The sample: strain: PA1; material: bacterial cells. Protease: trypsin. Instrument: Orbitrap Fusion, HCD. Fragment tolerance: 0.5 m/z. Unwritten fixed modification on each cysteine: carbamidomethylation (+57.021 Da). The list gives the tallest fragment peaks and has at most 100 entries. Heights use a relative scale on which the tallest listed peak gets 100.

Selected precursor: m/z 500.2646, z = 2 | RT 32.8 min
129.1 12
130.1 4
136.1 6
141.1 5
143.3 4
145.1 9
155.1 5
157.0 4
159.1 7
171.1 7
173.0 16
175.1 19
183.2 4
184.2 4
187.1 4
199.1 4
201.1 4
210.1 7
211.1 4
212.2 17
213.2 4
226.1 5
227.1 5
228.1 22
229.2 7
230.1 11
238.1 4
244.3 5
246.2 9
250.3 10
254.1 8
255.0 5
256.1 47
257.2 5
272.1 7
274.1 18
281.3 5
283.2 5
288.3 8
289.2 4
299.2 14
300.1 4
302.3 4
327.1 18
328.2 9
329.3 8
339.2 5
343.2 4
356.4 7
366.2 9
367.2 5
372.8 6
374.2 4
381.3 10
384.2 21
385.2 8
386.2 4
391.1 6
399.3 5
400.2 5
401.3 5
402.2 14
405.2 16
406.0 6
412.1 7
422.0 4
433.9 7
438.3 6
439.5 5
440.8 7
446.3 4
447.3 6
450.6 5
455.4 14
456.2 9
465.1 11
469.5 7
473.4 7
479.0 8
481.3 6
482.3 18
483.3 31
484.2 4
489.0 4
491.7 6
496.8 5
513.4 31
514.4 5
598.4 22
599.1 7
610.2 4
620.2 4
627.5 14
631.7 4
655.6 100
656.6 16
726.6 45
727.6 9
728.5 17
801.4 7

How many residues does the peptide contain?
The peptide is 10 residues long.

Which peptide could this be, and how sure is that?
1. DGTAGVPLNR [almost certain]

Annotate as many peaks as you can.
145.1 (a2) | 155.1 (b2-H2O) | 173.0 (b2) | 175.1 (y1) | 246.2 (a3) | 256.1 (b3-H2O) | 274.1 (b3) | 327.1 (b4-H2O) | 384.2 (b5-H2O or y3-H2O) | 402.2 (y3 or b5) | 482.3 (y4-NH3) | 483.3 (b6-H2O) | 484.2 (b6-H2O 13C) | 598.4 (y5 or b7) | 655.6 (y6) | 656.6 (y6 13C) | 726.6 (y7) | 727.6 (y7 13C)